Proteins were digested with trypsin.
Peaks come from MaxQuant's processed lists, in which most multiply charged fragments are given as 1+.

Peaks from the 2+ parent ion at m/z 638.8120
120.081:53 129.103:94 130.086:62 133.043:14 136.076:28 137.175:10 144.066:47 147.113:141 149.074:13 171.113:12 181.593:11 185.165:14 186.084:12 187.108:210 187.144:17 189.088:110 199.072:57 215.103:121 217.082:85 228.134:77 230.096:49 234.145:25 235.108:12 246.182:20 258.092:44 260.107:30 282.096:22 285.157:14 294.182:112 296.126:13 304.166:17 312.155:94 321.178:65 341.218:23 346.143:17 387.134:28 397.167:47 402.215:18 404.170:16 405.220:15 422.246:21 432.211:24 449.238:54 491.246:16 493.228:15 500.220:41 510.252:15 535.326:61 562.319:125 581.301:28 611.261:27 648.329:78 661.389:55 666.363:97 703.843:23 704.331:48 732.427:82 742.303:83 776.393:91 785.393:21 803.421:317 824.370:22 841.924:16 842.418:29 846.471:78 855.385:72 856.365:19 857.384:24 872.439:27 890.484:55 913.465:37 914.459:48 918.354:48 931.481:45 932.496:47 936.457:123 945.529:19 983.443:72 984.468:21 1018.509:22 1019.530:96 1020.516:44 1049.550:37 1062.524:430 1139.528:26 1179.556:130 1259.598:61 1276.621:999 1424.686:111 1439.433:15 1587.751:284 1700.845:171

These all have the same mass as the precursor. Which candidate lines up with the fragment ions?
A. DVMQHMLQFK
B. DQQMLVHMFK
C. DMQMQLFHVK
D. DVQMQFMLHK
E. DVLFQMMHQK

A: DVMQHMLQFK.

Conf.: 99%
Interpreted peaks: 120.08 [Imm-F], 129.10 [y1-H2O], 130.09 [y1-NH3], 147.11 [y1], 187.11 [a2], 215.10 [b2], 294.18 [y2], 346.14 [b3], 397.17 [internal MQH], 402.22 [y6 2+], 510.25 [internal QHML], 535.33 [y4], 581.30 [y9 2+], 611.26 [b5], 666.36 [y5], 742.30 [b6], 803.42 [y6], 855.39 [b7], 914.46 [y7-NH3], 931.48 [y7], 983.44 [b8], 1062.52 [y8], 1276.62 [precursor]